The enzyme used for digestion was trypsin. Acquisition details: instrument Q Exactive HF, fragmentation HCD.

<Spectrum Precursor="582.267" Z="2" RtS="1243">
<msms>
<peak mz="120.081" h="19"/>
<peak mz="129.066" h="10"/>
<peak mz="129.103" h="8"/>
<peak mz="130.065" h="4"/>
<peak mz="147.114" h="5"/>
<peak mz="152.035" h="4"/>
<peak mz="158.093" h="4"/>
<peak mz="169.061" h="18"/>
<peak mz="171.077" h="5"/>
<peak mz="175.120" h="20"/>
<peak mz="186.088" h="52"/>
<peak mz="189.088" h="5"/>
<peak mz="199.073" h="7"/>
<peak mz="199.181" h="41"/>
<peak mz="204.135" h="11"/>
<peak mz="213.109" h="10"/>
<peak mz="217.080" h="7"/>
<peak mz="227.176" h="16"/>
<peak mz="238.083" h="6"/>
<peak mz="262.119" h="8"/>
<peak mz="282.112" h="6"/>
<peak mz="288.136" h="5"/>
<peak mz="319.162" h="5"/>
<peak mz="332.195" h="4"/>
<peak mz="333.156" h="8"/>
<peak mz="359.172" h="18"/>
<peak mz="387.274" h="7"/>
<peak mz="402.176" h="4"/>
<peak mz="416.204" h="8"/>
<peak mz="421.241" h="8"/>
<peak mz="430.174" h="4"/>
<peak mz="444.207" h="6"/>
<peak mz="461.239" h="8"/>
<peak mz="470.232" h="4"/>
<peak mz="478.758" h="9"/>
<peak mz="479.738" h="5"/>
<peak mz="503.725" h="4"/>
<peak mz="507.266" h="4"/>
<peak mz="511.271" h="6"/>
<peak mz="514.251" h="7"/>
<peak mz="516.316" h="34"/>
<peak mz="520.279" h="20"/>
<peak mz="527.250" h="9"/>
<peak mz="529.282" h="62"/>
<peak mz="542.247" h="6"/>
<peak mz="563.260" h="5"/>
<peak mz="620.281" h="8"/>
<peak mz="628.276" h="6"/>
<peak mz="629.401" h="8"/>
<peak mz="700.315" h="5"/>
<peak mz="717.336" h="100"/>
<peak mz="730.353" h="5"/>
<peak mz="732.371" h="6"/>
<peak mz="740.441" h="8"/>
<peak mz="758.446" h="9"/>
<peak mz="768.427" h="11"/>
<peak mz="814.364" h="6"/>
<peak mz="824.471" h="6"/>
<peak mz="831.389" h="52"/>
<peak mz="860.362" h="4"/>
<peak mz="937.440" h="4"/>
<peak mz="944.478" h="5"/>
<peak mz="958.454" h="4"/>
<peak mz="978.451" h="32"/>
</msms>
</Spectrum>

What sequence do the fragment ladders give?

Precursor at m/z 582.267 and 2+, hence neutral mass 1162.519 Da.

y series, read from the C-terminus, beginning at water plus a proton (19.018):
y1 175.120: +156.102 = R
y(n) 563.260: +388.140 = an unread stretch
y(n) 620.281: +57.021 = G
y(n) 717.336: +97.055 = P
y(n) 831.389: +114.053 = N
y(n) 978.451: +147.062 = F
From the final y ion to the whole peptide (MH+): 185.08 = perhaps A + N, or G + Q (order unknown)

We read the b series from the N-terminus, starting from a proton (1.007):
b2 186.088: +185.081 = perhaps A + N, or G + Q (order unknown)
b3 333.156: +147.068 = F
b(n) 860.362: +527.206 = an unread stretch
MH+ less water exceeds the last b ion by 285.15, corresponding to perhaps E + R, or V + W (order unknown)

b 860.362 plus y 563.260 differs from the neutral mass plus two protons by 259.09 = perhaps C(+57.02) + V, or M + Q (order unknown)
b 860.362 plus y 175.120 differs from the neutral mass plus two protons by 129.05 = E

Together the steps give [gap 185.081]FNPG[gap 259.09]ER, with each open stretch written as its mass.

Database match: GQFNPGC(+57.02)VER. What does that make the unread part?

GQ accounts for the 185.081 gap (calc. 185.080).
C(+57.02)V accounts for the 259.09 gap (calc. 259.099).
Total: 1162.519 Da calculated, 1162.519 Da from the precursor.

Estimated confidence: 0.99
Matched peaks: 717.336 is y6 | 186.088 is b2 | 831.389 is y7 | 978.451 is y8 | 175.120 is y1 | 120.081 is F immonium | 169.061 is b2-NH3 | 359.172 is y6^2 | 620.281 is y5 | 333.156 is b3 | 262.119 is FN internal | 814.364 is y7-NH3 | 700.315 is y6-NH3 | 563.260 is y4 | 430.174 is b4-NH3 | 158.093 is a2 | 860.362 is b8